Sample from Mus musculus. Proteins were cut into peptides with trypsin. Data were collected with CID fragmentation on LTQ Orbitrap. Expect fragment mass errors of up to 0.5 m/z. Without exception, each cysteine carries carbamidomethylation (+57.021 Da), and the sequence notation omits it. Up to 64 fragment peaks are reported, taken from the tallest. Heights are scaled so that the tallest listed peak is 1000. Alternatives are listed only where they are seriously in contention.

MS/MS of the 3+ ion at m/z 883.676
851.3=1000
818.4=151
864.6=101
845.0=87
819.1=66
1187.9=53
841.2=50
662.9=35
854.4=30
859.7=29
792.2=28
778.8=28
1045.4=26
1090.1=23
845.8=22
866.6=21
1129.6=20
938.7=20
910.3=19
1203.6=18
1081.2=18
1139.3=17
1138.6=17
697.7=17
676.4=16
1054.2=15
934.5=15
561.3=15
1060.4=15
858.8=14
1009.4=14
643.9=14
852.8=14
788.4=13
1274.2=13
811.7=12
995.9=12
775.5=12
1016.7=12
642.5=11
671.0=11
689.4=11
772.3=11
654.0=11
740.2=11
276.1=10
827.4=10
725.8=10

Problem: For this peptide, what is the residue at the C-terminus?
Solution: Lysine, symbol K.

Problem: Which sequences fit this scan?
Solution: AFDFEKDDKDLS(ph)GS(ph)EEDVADEK - 99%

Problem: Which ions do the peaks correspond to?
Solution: 662.9: b11++, 841.2: y14++, 851.3: p-H3PO4+++, 1045.4: b18-H3PO4++, 1187.9: b20++

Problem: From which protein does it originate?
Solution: Synaptonemal complex protein 3 (Sycp3, P70281), residues 44 to 65.

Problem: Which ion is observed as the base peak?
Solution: Assignment for m/z 851.3: p-H3PO4+++, i.e. the whole peptide after loss of phosphoric acid.

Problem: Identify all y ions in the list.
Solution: y14.

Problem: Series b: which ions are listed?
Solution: b11 and b20.